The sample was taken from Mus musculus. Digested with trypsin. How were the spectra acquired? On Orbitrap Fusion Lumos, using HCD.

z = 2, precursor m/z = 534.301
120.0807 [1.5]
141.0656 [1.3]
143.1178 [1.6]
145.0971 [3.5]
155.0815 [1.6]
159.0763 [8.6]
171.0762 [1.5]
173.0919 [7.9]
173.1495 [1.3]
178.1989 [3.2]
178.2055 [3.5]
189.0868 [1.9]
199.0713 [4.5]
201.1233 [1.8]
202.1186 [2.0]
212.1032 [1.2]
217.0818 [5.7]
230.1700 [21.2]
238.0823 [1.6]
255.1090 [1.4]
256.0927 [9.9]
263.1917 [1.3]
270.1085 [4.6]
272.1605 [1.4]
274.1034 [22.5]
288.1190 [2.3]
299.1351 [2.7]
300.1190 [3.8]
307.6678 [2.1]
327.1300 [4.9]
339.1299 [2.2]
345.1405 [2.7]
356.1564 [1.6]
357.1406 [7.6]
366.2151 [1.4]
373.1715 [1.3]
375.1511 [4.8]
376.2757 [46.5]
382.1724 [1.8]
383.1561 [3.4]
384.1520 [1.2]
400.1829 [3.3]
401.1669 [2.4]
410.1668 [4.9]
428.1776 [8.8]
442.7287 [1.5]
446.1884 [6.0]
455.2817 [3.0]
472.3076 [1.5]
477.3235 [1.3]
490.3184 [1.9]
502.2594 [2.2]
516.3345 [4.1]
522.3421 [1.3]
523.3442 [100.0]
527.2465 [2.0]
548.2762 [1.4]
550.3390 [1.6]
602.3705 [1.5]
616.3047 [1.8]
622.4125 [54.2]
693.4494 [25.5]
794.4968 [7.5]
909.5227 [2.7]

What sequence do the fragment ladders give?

At charge 2+, a precursor m/z of 534.301 gives a neutral mass of 1066.587 Da.

y ions, from the C-terminus, starting at water plus a proton (19.018):
y1 376.2757: +357.2579 = K(+229.16)
y2 523.3442: +147.0685 = F
y3 622.4125: +99.0683 = V
y4 693.4494: +71.0369 = A
y5 794.4968: +101.0474 = T
y6 909.5227: +115.0259 = D
Gap from the last y ion to MH+: 158.07 = a gap that may be A + S, or G + T (this step gives no order)

b ladder as read from the N-terminus, with a proton (1.007) as the base:
b2 159.0763: +158.0690 = a gap that may be A + S, or G + T (this step gives no order)
b3 274.1034: +115.0271 = D
b4 375.1511: +101.0477 = T
b5 446.1884: +71.0373 = A
Gap from the last b ion to MH+ - H2O: 603.40 = an open gap

These singly charged ions give only part of the sequence: <158.0690>DTAVFK(+229.16).

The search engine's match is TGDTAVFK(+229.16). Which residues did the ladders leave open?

Gap 158.0690 -> TG (158.069)
The peptide's calculated mass is 1066.586 Da.

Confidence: very strong
Labelled peaks: immonium F at 120.0807; b2-H2O at 141.0656; int. TA-CO at 145.0971; int. TA-H2O at 155.0815; b2 at 159.0763; int. TA at 173.0919; int. DT-CO at 189.0868; int. DT-H2O at 199.0713; int. DT at 217.0818; tag ion at 230.1700; b3-H2O at 256.0927; int. DTA-H2O at 270.1085; int. TAV at 272.1605; b3 at 274.1034; int. DTA at 288.1190; int. GDTA at 345.1405; b4-H2O at 357.1406; b4 at 375.1511; y1 at 376.2757; b5-H2O at 428.1776; b5 at 446.1884; y2 at 523.3442; b6-H2O at 527.2465; y3 at 622.4125; y4 at 693.4494; y5 at 794.4968; y6 at 909.5227